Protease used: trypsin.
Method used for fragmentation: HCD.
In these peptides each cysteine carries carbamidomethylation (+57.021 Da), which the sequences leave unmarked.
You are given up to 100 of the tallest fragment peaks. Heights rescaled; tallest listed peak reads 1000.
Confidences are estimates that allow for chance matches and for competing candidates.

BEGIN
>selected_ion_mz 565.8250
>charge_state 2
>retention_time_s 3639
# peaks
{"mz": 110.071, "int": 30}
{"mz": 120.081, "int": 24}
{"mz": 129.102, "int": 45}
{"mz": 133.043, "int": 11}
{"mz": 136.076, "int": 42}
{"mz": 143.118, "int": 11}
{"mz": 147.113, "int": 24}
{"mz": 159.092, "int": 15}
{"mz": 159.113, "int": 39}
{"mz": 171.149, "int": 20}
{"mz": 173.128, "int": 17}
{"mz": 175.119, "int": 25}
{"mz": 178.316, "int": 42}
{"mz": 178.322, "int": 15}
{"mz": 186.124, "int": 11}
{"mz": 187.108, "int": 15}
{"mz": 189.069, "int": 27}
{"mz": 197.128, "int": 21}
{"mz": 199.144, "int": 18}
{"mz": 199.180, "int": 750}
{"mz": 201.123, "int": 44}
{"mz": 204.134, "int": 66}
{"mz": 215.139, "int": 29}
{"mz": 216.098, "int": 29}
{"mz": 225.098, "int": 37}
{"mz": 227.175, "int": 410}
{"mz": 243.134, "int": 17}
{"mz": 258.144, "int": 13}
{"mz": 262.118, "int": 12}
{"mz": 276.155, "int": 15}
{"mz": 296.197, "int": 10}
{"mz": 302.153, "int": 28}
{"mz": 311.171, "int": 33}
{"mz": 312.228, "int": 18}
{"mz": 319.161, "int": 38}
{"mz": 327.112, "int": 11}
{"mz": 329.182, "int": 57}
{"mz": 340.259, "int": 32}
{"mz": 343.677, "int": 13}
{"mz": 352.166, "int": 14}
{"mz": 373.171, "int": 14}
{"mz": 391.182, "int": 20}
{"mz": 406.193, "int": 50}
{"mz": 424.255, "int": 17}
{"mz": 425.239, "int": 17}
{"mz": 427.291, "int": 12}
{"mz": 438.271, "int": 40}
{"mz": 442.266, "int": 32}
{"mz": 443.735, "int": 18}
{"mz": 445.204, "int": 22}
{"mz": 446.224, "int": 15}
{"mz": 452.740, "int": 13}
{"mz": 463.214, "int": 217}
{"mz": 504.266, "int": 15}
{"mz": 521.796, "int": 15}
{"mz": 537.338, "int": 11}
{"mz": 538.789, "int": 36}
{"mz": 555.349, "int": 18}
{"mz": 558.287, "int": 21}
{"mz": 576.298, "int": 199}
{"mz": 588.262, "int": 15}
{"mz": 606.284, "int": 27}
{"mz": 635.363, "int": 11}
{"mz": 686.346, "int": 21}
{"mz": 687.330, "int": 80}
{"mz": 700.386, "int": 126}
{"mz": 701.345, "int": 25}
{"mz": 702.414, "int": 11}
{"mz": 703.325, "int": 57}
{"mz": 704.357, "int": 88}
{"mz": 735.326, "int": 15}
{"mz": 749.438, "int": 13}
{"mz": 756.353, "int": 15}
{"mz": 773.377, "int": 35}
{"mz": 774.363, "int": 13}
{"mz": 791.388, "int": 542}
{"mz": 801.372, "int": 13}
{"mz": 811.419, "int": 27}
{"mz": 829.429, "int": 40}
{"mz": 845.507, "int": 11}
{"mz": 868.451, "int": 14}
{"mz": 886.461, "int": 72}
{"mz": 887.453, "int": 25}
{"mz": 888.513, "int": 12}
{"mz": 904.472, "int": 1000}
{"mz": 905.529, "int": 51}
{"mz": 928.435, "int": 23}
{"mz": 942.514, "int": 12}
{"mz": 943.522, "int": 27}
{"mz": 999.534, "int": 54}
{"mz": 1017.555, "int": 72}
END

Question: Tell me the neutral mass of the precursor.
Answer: Computed: 1129.635 Da. Method: (m/z − 1.00728) × 2.

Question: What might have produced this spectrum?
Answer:
1. LILSQLGSDGK (prob. 0.99)

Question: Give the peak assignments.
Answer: 147.113 y1 | 204.134 y2 | 319.161 y3 | 406.193 y4 | 463.214 y5 | 576.298 y6 | 704.357 y7 | 791.388 y8 | 904.472 y9 | 452.740 y9++ | 1017.555 y10 | 227.175 b2 | 340.259 b3 | 427.291 b4 | 555.349 b5 | 129.102 y1-H2O | 186.124 y2-H2O | 187.108 y2-NH3 | 445.204 y5-H2O | 558.287 y6-H2O | 686.346 y7-H2O | 687.330 y7-NH3 | 343.677 y7-H2O++ | 773.377 y8-H2O | 774.363 y8-NH3 | 886.461 y9-H2O | 887.453 y9-NH3 | 443.735 y9-H2O++ | 537.338 b5-H2O | 199.180 a2 | 173.128 int LS-CO | 201.123 int LS | 216.098 int SQ | 258.144 int LGS | 311.171 int LSQ-H2O | 329.182 int LSQ | 373.171 int LGSD | 442.266 int ILSQ
Probable co-eluting peptide: MGIEPVIDEK (2+), giving 189.069 b2 | 276.155 y2 | 302.153 b3 | 391.182 y3 | 504.266 y4 | 700.386 y6 | 829.429 y7 | 942.514 y8 | 999.534 y9